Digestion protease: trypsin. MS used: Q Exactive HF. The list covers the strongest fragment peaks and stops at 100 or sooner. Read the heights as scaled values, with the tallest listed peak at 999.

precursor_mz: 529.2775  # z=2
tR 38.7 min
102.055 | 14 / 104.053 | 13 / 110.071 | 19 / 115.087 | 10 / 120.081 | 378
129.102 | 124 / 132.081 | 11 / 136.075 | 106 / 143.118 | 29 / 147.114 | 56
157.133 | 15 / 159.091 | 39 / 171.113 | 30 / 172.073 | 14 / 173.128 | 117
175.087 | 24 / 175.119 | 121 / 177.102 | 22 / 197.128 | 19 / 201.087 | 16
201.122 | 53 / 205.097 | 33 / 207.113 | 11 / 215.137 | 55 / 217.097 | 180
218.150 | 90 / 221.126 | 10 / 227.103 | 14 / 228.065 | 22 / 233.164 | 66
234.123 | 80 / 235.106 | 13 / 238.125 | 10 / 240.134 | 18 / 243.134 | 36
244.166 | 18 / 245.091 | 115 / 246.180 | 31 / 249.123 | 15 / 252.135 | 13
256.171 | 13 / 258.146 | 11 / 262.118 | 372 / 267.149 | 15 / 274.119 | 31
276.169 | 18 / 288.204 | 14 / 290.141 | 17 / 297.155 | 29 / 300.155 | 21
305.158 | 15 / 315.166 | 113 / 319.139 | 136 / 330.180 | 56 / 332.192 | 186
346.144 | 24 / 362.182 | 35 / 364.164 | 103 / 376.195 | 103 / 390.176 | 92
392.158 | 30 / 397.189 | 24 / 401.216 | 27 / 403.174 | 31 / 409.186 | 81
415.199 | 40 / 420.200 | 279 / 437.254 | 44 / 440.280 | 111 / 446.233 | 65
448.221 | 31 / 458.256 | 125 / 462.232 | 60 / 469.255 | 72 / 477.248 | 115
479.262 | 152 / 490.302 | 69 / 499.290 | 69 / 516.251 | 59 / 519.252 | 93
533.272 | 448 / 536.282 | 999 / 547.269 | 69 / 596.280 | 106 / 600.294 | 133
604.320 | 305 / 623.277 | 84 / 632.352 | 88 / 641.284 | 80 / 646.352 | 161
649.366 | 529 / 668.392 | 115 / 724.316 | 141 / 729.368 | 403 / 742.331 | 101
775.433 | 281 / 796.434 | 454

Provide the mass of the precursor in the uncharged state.
By the relation M = (m/z − 1.00728) × 2, M is 1056.540 Da.

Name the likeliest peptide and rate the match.
FNFIGFNAK
Match confidence: 0.99

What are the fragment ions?
536.282	y5+
649.366	y6+
796.434	y7+
120.081	Imm-F
262.118	b2+
332.192	y3+
479.262	y4+
319.139	GFN internal
129.102	y1-H2O+
245.091	b2-NH3+
315.166	y3-NH3+
519.252	y5-NH3+
390.176	GFNA internal
218.150	y2+
409.186	b3+
234.123	a2+
462.232	y4-NH3+
147.114	y1+
201.122	y2-NH3+
205.097	GF internal
171.113	IG internal
392.158	b3-NH3+
143.118	IG-CO internal
177.102	GF-CO internal
240.134	y4++

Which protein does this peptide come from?
Uncharacterized protein (PPAR00522_LOCUS2402, A0A7S0UT38, Polytomella parva), residues 12 to 20.

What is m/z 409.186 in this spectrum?
m/z 409.186 is b3+: the first 3 residues (FNF), charge 1+.